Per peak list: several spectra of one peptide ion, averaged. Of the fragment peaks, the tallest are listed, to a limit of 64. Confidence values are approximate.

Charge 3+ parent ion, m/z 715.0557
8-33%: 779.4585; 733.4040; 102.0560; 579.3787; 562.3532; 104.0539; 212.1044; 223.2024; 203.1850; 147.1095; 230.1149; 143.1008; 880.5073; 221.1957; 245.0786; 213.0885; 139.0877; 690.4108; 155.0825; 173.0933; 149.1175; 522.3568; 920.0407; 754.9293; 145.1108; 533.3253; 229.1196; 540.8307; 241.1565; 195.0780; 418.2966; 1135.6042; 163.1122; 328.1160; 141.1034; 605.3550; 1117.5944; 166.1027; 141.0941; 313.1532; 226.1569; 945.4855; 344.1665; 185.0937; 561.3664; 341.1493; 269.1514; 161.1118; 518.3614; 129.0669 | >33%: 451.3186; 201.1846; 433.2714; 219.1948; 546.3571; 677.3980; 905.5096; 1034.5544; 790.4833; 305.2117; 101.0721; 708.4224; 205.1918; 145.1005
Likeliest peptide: (itraq8)-QLMLDETQTAEQK(itraq8), firm
Modified residues: an iTRAQ 8-plex tag on the N-terminus and an iTRAQ 8-plex tag on K13
Molecular formula: C77[13C]14H155N23[15N]2O31S
Monoisotopic mass: 2142.1452 Da
Explained intensity: 56%
Taxon: Escherichia coli
Explained peaks: y1 (451.3186), y2 (579.3787), y3 (708.4224), y4 (779.4585), y5 (880.5073), b1 (433.2714), b2 (546.3571), b3 (677.3980), b4 (790.4833), b5 (905.5096), b6 (1034.5544), b7 (1135.6042), y2-H2O (561.3664), y2-NH3 (562.3532), y3-H2O (690.4108), b7-H2O (1117.5944), a2 (518.3614), TA-CO internal (145.1005), TA-H2O internal (155.0825), TA internal (173.0933), TQ-H2O internal (212.1044), LD internal (229.1196), TQ internal (230.1149), DE internal (245.0786), immonium Q (101.0721), immonium E (102.0560), immonium M (104.0539), tag ion (305.2117)

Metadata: This one is from Escherichia coli. The experiment used HCD for fragmentation.